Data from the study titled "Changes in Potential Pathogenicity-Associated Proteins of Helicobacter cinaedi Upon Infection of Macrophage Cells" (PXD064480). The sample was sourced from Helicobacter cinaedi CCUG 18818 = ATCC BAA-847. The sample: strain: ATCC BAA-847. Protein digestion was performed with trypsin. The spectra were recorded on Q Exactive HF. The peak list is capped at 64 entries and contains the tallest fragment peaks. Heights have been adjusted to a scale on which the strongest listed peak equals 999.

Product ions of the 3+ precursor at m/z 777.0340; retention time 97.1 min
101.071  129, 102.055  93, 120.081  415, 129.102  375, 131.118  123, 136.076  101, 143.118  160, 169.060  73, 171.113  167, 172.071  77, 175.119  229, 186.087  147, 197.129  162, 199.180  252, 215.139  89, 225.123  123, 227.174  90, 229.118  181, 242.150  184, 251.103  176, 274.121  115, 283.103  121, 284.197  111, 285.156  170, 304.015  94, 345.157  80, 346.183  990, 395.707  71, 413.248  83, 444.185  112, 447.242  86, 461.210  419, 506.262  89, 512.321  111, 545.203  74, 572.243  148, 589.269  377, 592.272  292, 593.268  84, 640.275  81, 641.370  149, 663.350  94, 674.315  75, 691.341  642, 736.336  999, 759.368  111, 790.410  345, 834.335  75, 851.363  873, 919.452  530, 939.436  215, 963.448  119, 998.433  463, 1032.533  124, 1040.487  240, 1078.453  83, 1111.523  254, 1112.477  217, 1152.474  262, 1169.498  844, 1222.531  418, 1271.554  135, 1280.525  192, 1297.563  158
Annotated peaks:
m/z 175.119: y1 +R
m/z 346.183: y3 +GN
m/z 461.210: y4 +D
m/z 589.269: y5 +Q
m/z 736.336: y6 +F
m/z 851.363: y7 +D
m/z 998.433: y8 +F
m/z 1112.477: y9 +N
m/z 1169.498: y10 +G
m/z 1297.563: y11 +Q
m/z 592.272: b5
m/z 691.341: b6 +V
m/z 790.410: b7 +V
m/z 395.707: b7^2+
m/z 919.452: b8 +E
m/z 1032.533: b9 +L
m/z 444.185: y4-NH3
m/z 572.243: y5-NH3
m/z 834.335: y7-NH3
m/z 1152.474: y10-NH3
m/z 1280.525: y11-NH3
m/z 640.275: y11-H2O^2+
m/z 674.315: b6-NH3
m/z 251.103: a2
m/z 663.350: a6
m/z 172.071: internal GN
m/z 186.087: internal GQ
m/z 229.118: internal VE
m/z 242.150: internal LQ
m/z 285.156: internal GQV
m/z 413.248: internal KGQV
m/z 101.071: immonium Q
m/z 102.055: immonium E
m/z 120.081: immonium F
m/z 136.076: immonium Y
Assignment: DYKGQVVELQGNFDFQDGNR (confident, 99%)
Modified residues: none
Monoisotopic mass: 2328.0771 Da
Mass error: +1.3 ppm
Explained intensity: 71%
Cleavages seen: 14 of 19
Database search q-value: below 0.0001
Source protein: Pyridine nucleotide-disulfide oxidoreductase (trxB_2, A0AAI8ML46)
Location: 56-75
Neutral mass: 2328.080 Da
Order taken from the database: D1-Q5, G18-N19
Another precursor seems to contribute: AVLC[Carbamidomethyl]ATYPTMNWK/2 at m/z 777.88, with b2 171.113, b3 284.197, y7 939.436, y8 1040.487, y9 1111.523, y10 1271.554